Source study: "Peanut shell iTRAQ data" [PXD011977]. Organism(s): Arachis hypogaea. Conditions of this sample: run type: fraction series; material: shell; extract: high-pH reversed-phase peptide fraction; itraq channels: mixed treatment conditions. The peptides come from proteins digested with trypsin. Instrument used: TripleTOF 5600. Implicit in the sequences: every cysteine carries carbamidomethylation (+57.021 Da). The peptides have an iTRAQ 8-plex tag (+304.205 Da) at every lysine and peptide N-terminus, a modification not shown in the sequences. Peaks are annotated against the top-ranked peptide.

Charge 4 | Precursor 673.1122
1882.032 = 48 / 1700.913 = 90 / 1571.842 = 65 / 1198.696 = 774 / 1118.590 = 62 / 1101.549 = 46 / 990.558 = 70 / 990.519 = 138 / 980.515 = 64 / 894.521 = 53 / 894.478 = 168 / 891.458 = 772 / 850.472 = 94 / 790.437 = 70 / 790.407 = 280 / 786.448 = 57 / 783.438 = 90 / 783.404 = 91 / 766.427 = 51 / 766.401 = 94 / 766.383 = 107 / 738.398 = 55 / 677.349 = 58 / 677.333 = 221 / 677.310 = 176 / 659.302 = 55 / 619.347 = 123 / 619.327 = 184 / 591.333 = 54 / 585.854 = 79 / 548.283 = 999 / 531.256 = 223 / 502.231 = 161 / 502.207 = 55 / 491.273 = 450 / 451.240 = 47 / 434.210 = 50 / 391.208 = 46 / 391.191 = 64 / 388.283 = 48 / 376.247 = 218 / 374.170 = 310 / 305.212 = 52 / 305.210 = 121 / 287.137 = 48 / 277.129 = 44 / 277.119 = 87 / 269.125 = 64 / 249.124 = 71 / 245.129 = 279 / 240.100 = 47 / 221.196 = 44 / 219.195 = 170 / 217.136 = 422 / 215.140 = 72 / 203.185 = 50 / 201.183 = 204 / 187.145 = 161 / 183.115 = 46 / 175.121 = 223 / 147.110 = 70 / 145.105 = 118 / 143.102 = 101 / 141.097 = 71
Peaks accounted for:
175.121 y1
548.283 y4
677.333 y5
790.407 y6
891.458 y7
990.519 y8
1118.590 y9
376.247 b1
491.273 b2
619.327 b3
766.401 b4
1198.696 b5
1571.842 b8
786.448 b8^2
850.472 b9^2
287.137 y2-NH3
434.210 y3-NH3
531.256 y4-NH3
659.302 y5-H2O
1101.549 y9-NH3
1882.032 b11-H2O
591.333 a3
187.145 int TL-CO
215.140 int TL
245.129 int PF
249.124 int FE-CO
277.119 int FE
374.170 int PFE
502.231 int PFEQ
305.212 whole tag
Sequence: ADQFKPFEQVTLEPFER
ID confidence: firm, 99%
Monoisotopic mass: 2688.4373 Da; Error: -6.5 ppm